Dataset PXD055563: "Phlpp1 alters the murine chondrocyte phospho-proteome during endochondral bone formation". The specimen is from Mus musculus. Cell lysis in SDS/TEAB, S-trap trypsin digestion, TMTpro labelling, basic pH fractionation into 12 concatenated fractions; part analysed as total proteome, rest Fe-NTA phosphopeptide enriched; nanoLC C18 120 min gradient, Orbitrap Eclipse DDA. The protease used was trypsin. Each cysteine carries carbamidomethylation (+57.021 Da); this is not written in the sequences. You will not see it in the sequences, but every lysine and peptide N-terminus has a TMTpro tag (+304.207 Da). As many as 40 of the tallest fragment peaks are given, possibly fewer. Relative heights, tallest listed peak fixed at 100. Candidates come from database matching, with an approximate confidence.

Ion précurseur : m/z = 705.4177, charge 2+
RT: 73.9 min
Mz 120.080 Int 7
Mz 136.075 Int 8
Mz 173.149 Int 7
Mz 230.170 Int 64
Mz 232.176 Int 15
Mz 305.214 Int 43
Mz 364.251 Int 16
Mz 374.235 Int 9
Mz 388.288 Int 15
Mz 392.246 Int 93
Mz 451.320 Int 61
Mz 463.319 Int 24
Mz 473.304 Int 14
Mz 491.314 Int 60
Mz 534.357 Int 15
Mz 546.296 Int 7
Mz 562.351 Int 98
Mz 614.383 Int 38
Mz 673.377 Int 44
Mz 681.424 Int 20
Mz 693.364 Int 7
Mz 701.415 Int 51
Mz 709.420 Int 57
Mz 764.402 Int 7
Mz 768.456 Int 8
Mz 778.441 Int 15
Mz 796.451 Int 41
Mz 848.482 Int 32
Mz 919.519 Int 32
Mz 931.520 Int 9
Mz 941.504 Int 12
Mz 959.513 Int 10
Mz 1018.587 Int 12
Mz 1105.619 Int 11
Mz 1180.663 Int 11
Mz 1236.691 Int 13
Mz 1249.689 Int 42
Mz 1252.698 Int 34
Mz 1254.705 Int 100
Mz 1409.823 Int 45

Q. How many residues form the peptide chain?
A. 7 residues in total.

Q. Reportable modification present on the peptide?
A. No, none to report.

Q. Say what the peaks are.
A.
120.08: imm(F)
136.08: imm(Y)
305.21: intact tag
364.25: a_1+
392.25: b_1+
451.32: y_1+
463.32: a_2+
473.30: b_2-H2O+
491.31: b_2+
534.36: a_3+
562.35: b_3+
614.38: y_2+
681.42: a_4+
701.42: y_3+
709.42: b_4+
768.46: a_5+
778.44: b_5-H2O+
796.45: b_5+
848.48: y_4+
919.52: y_5+
931.52: a_6+
941.50: b_6-H2O+
959.51: b_6+
1018.59: y_6+
1409.82: prec+

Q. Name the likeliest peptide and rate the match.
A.
* SVAFSYK (0.99)

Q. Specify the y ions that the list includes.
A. y1, y2, y3, y4, y5 and y6.

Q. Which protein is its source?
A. Collagen alpha-1(IX) chain (Col9a1, Q05722), residues 152 to 158.